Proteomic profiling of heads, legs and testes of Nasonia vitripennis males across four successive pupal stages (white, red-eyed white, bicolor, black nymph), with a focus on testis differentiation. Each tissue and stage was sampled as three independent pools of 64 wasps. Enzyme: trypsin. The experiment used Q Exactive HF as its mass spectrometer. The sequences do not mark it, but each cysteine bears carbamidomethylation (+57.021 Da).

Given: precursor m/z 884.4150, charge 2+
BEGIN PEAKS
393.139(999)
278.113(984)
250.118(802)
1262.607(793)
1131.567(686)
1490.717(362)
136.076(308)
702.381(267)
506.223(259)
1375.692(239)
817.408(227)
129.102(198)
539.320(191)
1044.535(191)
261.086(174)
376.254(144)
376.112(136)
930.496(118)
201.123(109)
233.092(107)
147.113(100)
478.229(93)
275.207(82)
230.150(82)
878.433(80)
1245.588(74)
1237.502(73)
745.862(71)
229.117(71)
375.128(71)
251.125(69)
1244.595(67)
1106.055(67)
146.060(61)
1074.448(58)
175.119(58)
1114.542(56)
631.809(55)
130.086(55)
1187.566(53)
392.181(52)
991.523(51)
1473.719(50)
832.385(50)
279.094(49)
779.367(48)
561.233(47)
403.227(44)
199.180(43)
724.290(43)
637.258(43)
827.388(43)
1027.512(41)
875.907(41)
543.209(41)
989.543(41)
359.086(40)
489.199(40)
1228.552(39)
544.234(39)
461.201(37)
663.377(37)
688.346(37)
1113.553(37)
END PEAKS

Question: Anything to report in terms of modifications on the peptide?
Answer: None to report.

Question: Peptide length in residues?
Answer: 14 residues in total.

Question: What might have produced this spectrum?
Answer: NYDIMSNIDYYTKK
Match probability: 99%

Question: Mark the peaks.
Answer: y(1)-H2O+ = 129.102 | y(1)-NH3+ = 130.086 | immonium Y = 136.076 | y(1)+ = 147.113 | internal-DI-CO = 201.123 | internal-DI = 229.117 | internal-TK = 230.150 | a(2)+ = 250.118 | b(2)-NH3+ = 261.086 | y(2)+ = 275.207 | b(2)+ = 278.113 | b(3)-H2O+ = 375.128 | b(3)-NH3+ = 376.112 | y(3)+ = 376.254 | internal-YDI = 392.181 | b(3)+ = 393.139 | a(4)+ = 478.229 | b(4)-NH3+ = 489.199 | b(4)+ = 506.223 | y(4)+ = 539.320 | internal-DYYT = 543.209 | y(10)++ = 631.809 | b(5)+ = 637.258 | y(11)++ = 688.346 | y(5)+ = 702.381 | b(6)+ = 724.290 | y(12)++ = 745.862 | y(6)+ = 817.408 | y(13)++ = 827.388 | precursor-NH3++ = 875.907 | y(7)+ = 930.496 | y(8)-NH3+ = 1027.512 | y(8)+ = 1044.535 | y(9)-H2O+ = 1113.553 | y(9)-NH3+ = 1114.542 | y(9)+ = 1131.567 | y(10)-H2O+ = 1244.595 | y(10)-NH3+ = 1245.588 | y(10)+ = 1262.607 | y(11)+ = 1375.692 | y(12)+ = 1490.717

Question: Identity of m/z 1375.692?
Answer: The signal at m/z 1375.692 is annotated y(11)+: the last 11 residues (IMSNIDYYTKK), charge 1+.

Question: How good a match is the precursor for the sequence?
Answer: We calculate m/z 884.4165, so the error is -1.7 ppm.

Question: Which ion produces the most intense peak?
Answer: The ion b(3)+ gives the peak at m/z 393.139; it corresponds to the first 3 residues (NYD), charge 1+.

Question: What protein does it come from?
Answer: Uncharacterized protein (A0A7M7TCF4), residues 71 to 84.